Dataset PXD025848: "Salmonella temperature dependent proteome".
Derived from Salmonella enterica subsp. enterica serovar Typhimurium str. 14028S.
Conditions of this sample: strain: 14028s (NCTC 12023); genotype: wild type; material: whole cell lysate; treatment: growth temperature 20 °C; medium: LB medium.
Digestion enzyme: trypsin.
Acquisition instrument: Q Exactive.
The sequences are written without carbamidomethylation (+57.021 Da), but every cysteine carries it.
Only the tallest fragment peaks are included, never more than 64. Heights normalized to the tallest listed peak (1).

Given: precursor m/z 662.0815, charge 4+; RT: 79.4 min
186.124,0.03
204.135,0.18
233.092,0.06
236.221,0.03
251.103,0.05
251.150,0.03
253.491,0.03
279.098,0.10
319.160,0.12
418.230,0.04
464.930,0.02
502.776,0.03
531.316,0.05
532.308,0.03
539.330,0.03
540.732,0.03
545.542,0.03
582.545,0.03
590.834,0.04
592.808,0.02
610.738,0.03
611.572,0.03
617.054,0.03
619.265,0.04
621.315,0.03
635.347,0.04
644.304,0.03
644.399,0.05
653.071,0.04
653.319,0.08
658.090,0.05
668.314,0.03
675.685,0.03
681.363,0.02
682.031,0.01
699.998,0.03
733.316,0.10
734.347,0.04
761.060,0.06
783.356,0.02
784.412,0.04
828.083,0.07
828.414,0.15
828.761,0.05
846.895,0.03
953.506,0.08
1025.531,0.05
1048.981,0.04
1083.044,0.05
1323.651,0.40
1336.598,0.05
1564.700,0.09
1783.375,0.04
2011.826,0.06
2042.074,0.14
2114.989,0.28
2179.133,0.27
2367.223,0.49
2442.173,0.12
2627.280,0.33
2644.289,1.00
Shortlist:
* YDSTHGRFDGTVEVKDGHLIVN(+0.98)GK (firm, 99%)
Theoretical neutral mass: 2644.2881 Da
Error: +3.3 ppm
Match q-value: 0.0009
Peak annotations:
y2-H2O	186.12
y2	204.14
a2	251.10
internal HL	251.15
b2	279.10
y3	319.16
y4	418.23
y5	531.32
y10-H2O++	532.31
y11++	590.83
b11++	619.27
y23++++	621.32
y6	644.40
y19+++	681.36
b13++	733.32
y23+++	828.08
y23+++ M+1	828.41
b15++	846.90
y9	953.51
b19-H2O++	1048.98
b12	1336.60
b14	1564.70
y19	2042.07
b19	2114.99
y20	2179.13
y22	2367.22
b22	2442.17